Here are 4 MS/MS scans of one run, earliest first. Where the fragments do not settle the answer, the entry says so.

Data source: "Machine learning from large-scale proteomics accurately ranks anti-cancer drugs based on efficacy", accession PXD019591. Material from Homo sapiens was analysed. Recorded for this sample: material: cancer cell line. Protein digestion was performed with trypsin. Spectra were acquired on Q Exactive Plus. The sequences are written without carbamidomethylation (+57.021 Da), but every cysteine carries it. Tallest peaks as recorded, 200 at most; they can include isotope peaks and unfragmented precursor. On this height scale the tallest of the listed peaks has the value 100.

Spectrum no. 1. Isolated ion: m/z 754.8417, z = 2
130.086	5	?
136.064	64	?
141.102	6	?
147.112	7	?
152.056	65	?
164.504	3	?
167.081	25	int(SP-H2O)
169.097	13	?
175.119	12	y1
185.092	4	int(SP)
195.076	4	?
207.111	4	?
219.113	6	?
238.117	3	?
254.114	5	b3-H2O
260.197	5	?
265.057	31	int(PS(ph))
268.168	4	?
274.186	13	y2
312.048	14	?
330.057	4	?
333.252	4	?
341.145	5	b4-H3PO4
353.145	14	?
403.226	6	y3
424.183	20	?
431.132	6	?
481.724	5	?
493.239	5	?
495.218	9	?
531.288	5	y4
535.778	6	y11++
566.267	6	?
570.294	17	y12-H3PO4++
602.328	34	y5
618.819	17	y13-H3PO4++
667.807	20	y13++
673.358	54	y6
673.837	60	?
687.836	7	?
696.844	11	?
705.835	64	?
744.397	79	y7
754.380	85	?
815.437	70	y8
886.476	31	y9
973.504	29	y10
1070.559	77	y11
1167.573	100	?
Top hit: SSPS(ph)PSAAAAAQEVR (0.99)
Formula: C58H98N19O26P
Backbone bonds with an ion: 12 of 14
Organism: Homo sapiens
Precursor neutral mass: 1507.669 Da

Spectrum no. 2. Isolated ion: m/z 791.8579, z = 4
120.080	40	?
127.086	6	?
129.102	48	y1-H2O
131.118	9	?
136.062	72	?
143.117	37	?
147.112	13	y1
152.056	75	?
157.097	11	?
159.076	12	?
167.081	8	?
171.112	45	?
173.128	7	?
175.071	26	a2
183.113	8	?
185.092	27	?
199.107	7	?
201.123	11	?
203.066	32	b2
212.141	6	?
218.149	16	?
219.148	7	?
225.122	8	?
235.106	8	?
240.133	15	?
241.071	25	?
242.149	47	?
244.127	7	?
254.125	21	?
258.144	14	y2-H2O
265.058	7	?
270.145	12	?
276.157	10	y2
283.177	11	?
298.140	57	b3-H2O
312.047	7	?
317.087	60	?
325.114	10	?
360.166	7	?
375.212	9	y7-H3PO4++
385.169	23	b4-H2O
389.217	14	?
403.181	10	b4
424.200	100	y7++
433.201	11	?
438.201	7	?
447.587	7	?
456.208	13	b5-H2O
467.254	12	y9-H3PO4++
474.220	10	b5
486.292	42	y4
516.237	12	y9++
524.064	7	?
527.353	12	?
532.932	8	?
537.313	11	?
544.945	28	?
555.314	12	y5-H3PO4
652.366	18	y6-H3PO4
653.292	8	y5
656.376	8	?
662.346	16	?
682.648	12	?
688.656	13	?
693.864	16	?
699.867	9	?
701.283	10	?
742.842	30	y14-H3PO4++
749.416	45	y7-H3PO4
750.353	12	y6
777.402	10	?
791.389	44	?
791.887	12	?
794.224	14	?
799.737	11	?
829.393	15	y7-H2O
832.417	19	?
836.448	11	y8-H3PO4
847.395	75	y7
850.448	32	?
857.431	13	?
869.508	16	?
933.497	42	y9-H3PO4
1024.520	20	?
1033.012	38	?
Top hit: DSISAVS(ph)SEKVSPSKSPSLS(ph)PSPPS(ph)PLEK (0.20) or DSISAVSS(ph)EKVSPSKSPSLS(ph)PSPPS(ph)PLEK (0.15) or DSISAVS(ph)SEKVSPSKS(ph)PSLSPSPPS(ph)PLEK (0.10) or DSISAVSS(ph)EKVSPSKS(ph)PSLSPSPPS(ph)PLEK (0.10)
Precursor neutral mass: 3163.402 Da

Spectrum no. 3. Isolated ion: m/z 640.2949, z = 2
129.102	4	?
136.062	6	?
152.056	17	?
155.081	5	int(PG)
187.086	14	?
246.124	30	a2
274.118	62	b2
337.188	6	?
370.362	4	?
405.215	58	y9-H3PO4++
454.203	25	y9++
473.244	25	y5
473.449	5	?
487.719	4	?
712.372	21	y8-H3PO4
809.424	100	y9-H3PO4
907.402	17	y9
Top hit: SWVPGLS(ph)PGGSR (0.90)
Formula: C53H83N16O19P
Backbone bonds with an ion: 3 of 11
Organism: Homo sapiens
Precursor neutral mass: 1278.575 Da

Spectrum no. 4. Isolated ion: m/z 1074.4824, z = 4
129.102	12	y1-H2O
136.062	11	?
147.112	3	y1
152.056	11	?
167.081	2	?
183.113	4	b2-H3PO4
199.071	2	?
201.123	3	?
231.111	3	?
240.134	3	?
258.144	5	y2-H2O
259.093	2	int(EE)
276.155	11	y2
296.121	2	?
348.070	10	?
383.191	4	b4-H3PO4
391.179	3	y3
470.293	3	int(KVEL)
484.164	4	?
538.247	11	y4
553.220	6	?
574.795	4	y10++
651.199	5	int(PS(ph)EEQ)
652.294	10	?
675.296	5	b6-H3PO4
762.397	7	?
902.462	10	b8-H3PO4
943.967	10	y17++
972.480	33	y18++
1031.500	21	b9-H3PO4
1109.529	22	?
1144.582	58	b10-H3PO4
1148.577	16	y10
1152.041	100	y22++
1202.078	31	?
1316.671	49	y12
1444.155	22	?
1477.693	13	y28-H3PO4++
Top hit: LS(ph)AEYEKVELPS(ph)EEQVSGSQGPSEEKPAPLATEVFDEK as its M+1 isotope (0.65) or LS(ph)AEYEKVELPSEEQVS(ph)GSQGPSEEKPAPLATEVFDEK as its M+1 isotope (0.10) or LS(ph)AEYEKVELPSEEQVSGS(ph)QGPSEEKPAPLATEVFDEK as its M+1 isotope (0.10)
Organism: Homo sapiens
Precursor neutral mass: 4293.900 Da (M+1 peak)